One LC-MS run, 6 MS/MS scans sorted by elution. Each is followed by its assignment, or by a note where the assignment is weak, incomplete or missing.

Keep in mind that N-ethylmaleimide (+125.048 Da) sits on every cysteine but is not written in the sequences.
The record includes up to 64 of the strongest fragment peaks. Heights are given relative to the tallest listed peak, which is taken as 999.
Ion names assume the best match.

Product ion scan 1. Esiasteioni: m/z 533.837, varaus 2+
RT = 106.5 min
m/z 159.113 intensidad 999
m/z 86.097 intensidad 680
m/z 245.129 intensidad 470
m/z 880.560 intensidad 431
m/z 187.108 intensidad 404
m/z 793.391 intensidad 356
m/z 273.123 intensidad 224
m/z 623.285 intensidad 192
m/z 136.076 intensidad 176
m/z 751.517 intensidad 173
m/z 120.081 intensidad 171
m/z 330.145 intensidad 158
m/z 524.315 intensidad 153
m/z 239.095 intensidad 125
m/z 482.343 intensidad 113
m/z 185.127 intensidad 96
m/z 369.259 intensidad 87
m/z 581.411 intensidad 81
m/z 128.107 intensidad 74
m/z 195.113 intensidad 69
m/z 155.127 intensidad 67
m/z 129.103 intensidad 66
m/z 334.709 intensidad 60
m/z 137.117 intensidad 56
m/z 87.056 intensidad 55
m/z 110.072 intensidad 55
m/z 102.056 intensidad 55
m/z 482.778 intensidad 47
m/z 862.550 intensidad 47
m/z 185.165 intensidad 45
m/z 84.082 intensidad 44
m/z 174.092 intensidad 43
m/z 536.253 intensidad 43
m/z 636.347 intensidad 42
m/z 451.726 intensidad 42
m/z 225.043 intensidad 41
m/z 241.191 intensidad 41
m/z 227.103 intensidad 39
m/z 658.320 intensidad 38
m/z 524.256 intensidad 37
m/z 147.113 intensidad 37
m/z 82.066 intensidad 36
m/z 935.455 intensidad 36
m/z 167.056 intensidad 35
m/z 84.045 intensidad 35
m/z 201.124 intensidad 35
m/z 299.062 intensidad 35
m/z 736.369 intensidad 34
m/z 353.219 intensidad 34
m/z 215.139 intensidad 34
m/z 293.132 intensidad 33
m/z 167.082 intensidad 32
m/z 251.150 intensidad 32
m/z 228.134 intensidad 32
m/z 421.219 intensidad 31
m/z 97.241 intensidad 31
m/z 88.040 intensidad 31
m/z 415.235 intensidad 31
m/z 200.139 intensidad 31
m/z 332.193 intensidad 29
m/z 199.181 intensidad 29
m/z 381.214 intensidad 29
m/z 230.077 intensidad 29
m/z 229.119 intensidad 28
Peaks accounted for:
mz,ion
159.113,a2
86.097,imm(L/I)
880.560,y8
187.108,b2
751.517,y7
482.343,y4
369.259,y3
581.411,y5
155.127,y1
137.117,y1-H2O
102.056,imm(E)
862.550,y8-H2O
84.045,imm(E-H2O)
201.124,internal VE-CO
215.139,internal LT
229.119,internal VE
Assignment: SVEGLVLTLK(+8)
Chance of being right: 0.99

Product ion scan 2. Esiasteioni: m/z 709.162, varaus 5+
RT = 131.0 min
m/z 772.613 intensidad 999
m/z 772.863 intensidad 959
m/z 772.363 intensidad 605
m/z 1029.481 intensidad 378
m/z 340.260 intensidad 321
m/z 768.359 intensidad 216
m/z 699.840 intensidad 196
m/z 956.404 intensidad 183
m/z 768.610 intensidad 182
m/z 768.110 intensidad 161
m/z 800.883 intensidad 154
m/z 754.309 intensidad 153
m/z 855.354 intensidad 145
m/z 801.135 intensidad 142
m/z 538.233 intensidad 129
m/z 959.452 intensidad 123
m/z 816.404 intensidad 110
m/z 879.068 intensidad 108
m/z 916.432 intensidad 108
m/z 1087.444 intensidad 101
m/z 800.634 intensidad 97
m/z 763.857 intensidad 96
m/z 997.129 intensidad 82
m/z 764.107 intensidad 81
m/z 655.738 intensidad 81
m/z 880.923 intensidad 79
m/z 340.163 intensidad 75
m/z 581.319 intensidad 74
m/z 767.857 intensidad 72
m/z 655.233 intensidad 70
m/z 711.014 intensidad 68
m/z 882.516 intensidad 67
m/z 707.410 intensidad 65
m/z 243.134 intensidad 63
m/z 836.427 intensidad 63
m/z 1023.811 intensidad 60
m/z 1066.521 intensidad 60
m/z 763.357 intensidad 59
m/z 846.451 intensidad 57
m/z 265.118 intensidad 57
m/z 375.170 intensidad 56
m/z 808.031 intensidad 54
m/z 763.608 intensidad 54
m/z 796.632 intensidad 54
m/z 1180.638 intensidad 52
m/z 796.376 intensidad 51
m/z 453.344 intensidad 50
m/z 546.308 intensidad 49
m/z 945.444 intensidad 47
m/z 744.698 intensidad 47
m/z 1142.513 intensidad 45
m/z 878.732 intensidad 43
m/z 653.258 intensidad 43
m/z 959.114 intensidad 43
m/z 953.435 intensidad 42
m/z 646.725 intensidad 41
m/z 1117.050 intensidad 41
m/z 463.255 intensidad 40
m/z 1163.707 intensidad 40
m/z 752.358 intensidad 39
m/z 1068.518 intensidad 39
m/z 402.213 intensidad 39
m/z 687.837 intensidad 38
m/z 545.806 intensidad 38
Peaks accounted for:
mz,ion
1029.481,y25+++
340.260,b3
956.404,y7
754.309,y5
855.354,y6
538.233,y3
959.452,y23+++ M+1
879.068,y21+++ M+1
916.432,y22+++
1087.444,y8
997.129,y24+++
340.163,internal PNQ
375.170,y2
453.344,b4
1142.513,y18++
878.732,y21+++
653.258,y4
959.114,y23+++
Assignment: LILLPNQINVHFIDKDGKETYMTTTDYCK with an M+3 precursor
Chance of being right: 0.95

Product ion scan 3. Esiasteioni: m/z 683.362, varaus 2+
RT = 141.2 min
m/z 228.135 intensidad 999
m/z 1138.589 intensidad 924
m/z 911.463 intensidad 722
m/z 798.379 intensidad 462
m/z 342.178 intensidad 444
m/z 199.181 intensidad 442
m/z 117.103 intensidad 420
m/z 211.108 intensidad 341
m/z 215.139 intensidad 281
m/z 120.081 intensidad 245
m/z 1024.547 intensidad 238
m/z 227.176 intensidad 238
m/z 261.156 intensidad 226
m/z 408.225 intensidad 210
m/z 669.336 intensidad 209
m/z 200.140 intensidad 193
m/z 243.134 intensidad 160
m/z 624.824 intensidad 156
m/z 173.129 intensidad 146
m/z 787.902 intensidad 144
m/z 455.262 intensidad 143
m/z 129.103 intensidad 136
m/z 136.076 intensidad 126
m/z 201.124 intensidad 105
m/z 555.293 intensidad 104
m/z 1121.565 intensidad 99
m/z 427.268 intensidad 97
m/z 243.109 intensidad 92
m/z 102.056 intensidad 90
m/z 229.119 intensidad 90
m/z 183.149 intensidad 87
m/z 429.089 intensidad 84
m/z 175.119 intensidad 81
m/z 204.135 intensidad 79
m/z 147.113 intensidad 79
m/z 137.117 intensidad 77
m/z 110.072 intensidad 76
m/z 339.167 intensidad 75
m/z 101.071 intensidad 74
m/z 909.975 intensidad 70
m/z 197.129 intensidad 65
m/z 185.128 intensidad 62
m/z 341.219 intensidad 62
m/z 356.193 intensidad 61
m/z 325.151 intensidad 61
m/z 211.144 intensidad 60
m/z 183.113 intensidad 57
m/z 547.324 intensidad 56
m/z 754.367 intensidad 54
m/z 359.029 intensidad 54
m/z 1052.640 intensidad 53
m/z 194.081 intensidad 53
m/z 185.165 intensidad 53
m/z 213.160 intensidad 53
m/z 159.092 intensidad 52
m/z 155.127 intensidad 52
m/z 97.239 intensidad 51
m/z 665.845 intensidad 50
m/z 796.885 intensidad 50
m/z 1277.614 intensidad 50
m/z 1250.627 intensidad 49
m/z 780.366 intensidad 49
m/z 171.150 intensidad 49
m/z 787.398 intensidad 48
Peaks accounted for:
mz,ion
228.135,b2
1138.589,y10
911.463,y8
798.379,y7
342.178,b3
199.181,internal LL-CO
211.108,b2-NH3
215.139,internal LQ(deam)-CO
120.081,imm(F)
1024.547,y9
227.176,internal LL
261.156,y3
408.225,y4
669.336,y6
200.140,a2
243.134,internal LQ(deam)
455.262,b4
129.103,y1-H2O
555.293,y5
1121.565,y10-NH3
427.268,a4
243.109,internal QN
204.135,y2
147.113,y1
101.071,imm(Q)
341.219,internal NLL
356.193,internal QNL
325.151,b3-NH3
Assignment: VQNLLQ(deam)NFFGGK
Chance of being right: 0.99

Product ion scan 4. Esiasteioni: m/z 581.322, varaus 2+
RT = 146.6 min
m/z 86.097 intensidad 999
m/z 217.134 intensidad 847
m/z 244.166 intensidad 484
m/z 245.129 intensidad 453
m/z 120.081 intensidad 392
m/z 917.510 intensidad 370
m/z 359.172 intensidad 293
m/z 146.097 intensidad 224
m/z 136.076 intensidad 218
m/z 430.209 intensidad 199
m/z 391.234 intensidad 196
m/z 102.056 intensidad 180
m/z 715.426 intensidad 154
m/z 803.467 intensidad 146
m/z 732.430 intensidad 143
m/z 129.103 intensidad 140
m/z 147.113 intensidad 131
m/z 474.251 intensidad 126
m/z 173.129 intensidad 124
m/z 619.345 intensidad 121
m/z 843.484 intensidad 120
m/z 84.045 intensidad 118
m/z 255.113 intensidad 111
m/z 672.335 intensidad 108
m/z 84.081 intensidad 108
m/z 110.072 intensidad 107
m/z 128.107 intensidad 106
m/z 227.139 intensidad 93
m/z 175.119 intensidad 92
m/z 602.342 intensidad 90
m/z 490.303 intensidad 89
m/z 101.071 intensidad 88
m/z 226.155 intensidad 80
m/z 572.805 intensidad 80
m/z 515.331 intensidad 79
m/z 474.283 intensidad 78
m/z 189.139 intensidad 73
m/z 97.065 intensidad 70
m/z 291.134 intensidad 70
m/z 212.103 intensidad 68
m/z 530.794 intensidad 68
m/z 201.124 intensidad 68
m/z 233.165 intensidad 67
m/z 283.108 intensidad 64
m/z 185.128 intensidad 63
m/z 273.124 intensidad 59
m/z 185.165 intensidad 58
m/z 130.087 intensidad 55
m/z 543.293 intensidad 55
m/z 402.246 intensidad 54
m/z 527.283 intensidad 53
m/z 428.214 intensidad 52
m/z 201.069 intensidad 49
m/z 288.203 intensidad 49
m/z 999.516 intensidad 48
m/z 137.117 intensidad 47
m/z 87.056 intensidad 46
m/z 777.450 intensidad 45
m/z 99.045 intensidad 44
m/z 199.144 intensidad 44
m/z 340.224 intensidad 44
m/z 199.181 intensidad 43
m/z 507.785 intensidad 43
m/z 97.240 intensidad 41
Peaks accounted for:
mz,ion
86.097,imm(L/I)
217.134,a2
244.166,y2
245.129,b2
120.081,imm(F)
917.510,y8
359.172,b3
146.097,a1
430.209,b4
391.234,y3
102.056,imm(E)
803.467,y7
732.430,y6
129.103,y1-H2O
147.113,y1
619.345,y5
84.045,imm(E-H2O)
672.335,b6
84.081,imm(K-NH3)
227.139,y2-NH3
490.303,y4
226.155,y2-H2O
572.805,precursor-NH3++
185.128,internal AL
130.087,y1-NH3
543.293,b5
428.214,internal NALE
87.056,imm(N)
Assignment: (+26)-FANALEVFPK
Chance of being right: 0.80
Runners-up: anything else [0.20]

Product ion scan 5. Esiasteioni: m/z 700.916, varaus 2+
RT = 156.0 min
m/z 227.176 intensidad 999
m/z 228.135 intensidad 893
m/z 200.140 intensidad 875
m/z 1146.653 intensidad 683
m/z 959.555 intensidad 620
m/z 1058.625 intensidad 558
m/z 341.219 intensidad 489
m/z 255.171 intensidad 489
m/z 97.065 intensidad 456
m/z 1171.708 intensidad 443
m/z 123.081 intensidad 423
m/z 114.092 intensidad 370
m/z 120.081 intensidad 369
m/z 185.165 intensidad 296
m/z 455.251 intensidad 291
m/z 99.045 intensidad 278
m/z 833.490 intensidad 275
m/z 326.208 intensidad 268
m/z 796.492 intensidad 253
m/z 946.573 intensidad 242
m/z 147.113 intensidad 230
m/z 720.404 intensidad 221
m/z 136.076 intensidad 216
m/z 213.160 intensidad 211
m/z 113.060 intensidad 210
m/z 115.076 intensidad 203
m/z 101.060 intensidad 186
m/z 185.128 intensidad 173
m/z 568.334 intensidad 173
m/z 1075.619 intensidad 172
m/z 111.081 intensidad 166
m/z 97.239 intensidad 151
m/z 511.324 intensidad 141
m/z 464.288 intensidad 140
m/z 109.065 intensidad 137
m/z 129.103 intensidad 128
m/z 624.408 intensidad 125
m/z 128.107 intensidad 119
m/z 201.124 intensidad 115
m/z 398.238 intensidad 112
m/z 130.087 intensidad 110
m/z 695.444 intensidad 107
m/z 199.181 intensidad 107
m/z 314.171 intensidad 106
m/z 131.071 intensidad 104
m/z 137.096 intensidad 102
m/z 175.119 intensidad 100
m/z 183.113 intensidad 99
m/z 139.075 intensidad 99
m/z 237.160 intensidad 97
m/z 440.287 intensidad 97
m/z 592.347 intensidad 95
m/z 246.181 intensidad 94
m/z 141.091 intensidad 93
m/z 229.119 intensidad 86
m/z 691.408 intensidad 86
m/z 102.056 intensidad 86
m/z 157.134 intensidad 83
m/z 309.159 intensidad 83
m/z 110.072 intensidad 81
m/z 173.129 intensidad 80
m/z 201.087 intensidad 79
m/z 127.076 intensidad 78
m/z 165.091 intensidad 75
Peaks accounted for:
mz,ion
227.176,a2
1146.653,y10
255.171,b2
114.092,a1
120.081,imm(F)
455.251,b4
833.490,y7
326.208,b3
946.573,y8
147.113,y1
720.404,y6
568.334,b5
1075.619,y9
464.288,y4
129.103,y1-H2O
130.087,y1-NH3
314.171,internal IAE
237.160,b2-H2O
592.347,y5
246.181,y2
102.056,imm(E)
Assignment: (ac)-VIAELLQQFAVK
Chance of being right: 0.80
Runners-up: anything else [0.20]

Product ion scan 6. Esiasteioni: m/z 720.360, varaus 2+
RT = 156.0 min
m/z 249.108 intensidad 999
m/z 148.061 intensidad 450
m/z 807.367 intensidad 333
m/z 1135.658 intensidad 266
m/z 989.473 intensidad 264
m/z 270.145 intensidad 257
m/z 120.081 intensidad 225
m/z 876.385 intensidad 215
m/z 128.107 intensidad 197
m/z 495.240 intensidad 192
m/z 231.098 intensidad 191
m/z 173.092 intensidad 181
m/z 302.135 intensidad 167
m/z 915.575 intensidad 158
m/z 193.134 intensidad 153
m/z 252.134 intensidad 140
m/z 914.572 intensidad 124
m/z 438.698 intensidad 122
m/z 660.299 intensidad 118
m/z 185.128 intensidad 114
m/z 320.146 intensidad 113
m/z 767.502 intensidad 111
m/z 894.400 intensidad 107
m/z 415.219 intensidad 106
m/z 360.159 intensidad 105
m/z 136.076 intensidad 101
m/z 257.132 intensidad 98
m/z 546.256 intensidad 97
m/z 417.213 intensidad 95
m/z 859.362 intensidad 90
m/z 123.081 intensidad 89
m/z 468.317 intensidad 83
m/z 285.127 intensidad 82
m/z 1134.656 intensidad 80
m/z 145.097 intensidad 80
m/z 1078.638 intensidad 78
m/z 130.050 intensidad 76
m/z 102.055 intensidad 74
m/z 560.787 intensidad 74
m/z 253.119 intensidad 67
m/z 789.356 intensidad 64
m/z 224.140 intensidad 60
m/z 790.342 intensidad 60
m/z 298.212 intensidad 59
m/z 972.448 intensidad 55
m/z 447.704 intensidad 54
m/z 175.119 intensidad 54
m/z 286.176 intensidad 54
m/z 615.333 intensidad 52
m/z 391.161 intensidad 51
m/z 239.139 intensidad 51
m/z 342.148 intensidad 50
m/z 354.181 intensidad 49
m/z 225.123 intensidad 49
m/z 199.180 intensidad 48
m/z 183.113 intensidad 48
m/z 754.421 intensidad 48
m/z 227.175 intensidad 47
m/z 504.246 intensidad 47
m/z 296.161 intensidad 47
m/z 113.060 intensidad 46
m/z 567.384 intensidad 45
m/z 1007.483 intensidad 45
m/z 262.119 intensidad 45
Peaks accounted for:
mz,ion
249.108,y2
148.061,y1
807.367,b6
989.473,b8-H2O
270.145,b2
120.081,imm(F)
876.385,b7-H2O
128.107,a1
231.098,y2-H2O
173.092,internal AT
302.135,y3-H2O
252.134,b2-H2O
660.299,b5
185.128,internal LA
320.146,y3
894.400,b7
415.219,y4-H2O
546.256,b4
417.213,b3
145.097,internal AT-CO
130.050,y1-H2O
102.055,imm(E)
253.119,b2-NH3
789.356,b6-H2O
790.342,b6-NH3
298.212,internal LLA
286.176,internal LAT
615.333,y6-H2O
391.161,internal NFE
199.180,internal LL-CO
227.175,internal LL
1007.483,b8
262.119,internal NF
Assignment: (ac)-LNFENFSLLATE
Chance of being right: 0.35
Runners-up: anything else [0.65]

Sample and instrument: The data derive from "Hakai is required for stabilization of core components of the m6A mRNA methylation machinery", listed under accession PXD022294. The sample was taken from Drosophila melanogaster. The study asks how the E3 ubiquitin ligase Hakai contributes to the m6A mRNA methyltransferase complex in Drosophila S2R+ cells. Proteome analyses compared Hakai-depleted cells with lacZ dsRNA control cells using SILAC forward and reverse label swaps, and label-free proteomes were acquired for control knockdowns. Recorded for this sample: strain: S2R+; material: cells; silac mix: Hakai knockdown (heavy) vs lacZ control knockdown (light), forward. Digest: trypsin. Instrument: Q Exactive Plus, HCD.